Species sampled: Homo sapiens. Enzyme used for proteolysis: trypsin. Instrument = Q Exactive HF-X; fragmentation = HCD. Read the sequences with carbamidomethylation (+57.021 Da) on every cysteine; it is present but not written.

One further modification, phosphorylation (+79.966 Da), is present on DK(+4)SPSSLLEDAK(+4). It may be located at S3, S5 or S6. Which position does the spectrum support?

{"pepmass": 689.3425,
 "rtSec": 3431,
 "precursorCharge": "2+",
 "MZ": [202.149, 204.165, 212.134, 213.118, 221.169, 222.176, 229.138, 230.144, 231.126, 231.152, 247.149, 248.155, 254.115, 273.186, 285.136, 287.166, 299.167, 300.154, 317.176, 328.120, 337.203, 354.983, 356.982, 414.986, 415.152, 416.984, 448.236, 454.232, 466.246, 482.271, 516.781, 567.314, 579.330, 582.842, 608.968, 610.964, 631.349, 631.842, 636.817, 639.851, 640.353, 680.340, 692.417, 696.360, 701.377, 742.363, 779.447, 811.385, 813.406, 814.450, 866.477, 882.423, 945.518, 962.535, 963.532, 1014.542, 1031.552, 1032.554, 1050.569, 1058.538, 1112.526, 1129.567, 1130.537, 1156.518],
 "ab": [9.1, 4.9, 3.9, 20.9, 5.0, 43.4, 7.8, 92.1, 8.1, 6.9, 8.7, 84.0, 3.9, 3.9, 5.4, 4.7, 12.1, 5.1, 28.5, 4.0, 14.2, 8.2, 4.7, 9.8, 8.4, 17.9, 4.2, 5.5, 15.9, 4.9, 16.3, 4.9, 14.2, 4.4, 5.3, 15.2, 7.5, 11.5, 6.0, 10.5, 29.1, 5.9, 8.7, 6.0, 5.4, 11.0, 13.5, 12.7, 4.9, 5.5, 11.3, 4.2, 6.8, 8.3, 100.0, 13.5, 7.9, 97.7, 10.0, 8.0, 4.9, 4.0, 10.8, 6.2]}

Looking at b3 at 415.152, y8 at 866.477 and y9 at 963.532, the match is with S3, not with S5. Localization to S3 is in line with y7 at 779.447, y8 at 866.477 and y9 at 963.532; localization to S6 is not. With the modification at S3, the peptide reads DK(+4)S(ph)PSSLLEDAK(+4).

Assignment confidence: very high, 99%
Identified fragments: 222.18 is y2 | 337.20 is y3 | 466.25 is y4 | 579.33 is y5 | 692.42 is y6 | 779.45 is y7 | 866.48 is y8 | 963.53 is y9 | 482.27 is y9++ | 1130.54 is y10 | 248.16 is b2 | 415.15 is b3 | 1156.52 is b10 | 204.17 is y2-H2O | 448.24 is y4-H2O | 945.52 is y9-H2O | 1032.55 is y10-H3PO4 | 1112.53 is y10-H2O | 516.78 is y10-H3PO4++ | 582.84 is y11-H3PO4++ | 230.14 is b2-H2O | 231.13 is b2-NH3 | 317.18 is b3-H3PO4 | 701.38 is b7-H3PO4 | 1058.54 is b10-H3PO4 | 1129.57 is b11-H3PO4 | 640.35 is precursor-H3PO4++ | 680.34 is precursor-H2O++